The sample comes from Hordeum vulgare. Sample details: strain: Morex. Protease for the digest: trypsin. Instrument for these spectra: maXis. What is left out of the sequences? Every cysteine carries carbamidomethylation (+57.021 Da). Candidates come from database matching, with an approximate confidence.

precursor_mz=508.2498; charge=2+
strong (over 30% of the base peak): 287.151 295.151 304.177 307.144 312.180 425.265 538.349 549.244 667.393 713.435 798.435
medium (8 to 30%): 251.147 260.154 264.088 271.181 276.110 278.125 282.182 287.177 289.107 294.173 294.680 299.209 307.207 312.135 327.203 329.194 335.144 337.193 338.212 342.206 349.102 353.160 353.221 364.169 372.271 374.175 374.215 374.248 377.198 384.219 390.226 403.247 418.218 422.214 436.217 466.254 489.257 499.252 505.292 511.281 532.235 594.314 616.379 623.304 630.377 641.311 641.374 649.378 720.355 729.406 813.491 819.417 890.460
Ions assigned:
- 312.180: y2+
- 425.265: y3+
- 538.349: y4+
- 667.393: y5+
- 798.435: y6+
- 349.102: b3+
- 295.151: y2-NH3+
- 649.378: y5-H2O+
- 374.175: int MEL
Best match: GCMELLHR
How sure: confident
Mods: only the fixed ones
Chemical formula: C41H70N14O12S2
Precursor mass error: +11.0 ppm
Backbone bonds with an ion: 5 of 7
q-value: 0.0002
Observed mass: 1014.485 Da